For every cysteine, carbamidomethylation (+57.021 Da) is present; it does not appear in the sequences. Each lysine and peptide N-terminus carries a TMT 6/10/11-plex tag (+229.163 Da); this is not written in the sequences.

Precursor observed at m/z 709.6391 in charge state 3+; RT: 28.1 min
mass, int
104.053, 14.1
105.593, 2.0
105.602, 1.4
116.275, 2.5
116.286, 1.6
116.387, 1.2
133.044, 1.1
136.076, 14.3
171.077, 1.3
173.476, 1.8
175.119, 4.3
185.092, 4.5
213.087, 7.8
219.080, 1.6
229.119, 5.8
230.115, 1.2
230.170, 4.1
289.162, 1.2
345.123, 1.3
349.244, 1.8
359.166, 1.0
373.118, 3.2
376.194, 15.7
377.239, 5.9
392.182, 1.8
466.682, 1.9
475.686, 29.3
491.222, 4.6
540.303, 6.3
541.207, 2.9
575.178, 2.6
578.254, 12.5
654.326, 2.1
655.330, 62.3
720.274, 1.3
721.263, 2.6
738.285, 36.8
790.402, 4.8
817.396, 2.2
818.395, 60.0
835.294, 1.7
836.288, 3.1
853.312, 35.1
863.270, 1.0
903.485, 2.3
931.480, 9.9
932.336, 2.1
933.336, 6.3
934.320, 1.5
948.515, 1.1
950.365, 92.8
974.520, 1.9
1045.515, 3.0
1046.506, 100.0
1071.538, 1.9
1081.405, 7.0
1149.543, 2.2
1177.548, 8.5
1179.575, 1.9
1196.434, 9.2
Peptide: FYDYLDMPDCSDSNR
Probability correct: 99%
Calculated mass: 2125.8924 Da; Precursor mass error: +1.4 ppm; Share of listed intensity explained: 94%; Backbone bonds with an ion: 14 of 14; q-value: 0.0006; Protein: Uncharacterized protein (CHLRE_07g321400v5, A0A2K3DJ22); Residues: 1621-1635; Taxon: Chlamydomonas reinhardtii; Precursor neutral mass: 2125.895 Da
Fragment assignments: 104.053 is imm(M), 133.044 is imm(C(cam)), 136.076 is imm(Y), 175.119 is y1, 185.092 is int. PD-CO, 213.087 is int. PD, 229.119 is int. LD, 230.170 is tag ion, 289.162 is y2, 349.244 is a1, 359.166 is y3-NH3, 373.118 is int. PDC, 376.194 is y3, 377.239 is b1, 392.182 is int. DYL, 466.682 is y8-H2O^2+, 475.686 is y8^2+, 491.222 is y4, 540.303 is b2, 541.207 is y9^2+, 575.178 is int. PDCSD, 578.254 is y5, 655.330 is b3, 720.274 is y6-H2O, 721.263 is y6-NH3, 738.285 is y6, 790.402 is a4, 818.395 is b4, 835.294 is y7-H2O, 836.288 is y7-NH3, 853.312 is y7, 903.485 is a5, 931.480 is b5, 933.336 is y8-NH3, 950.365 is y8, 1046.506 is b6, 1081.405 is y9, 1177.548 is b7, 1196.434 is y10

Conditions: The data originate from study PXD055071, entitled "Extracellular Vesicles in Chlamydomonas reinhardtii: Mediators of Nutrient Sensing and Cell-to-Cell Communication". The biological source of the sample is Chlamydomonas reinhardtii. Recorded for this sample: material: extracellular vesicles from culture medium. Protein digestion was performed with trypsin. Instrument: Orbitrap Fusion (fragmentation by HCD).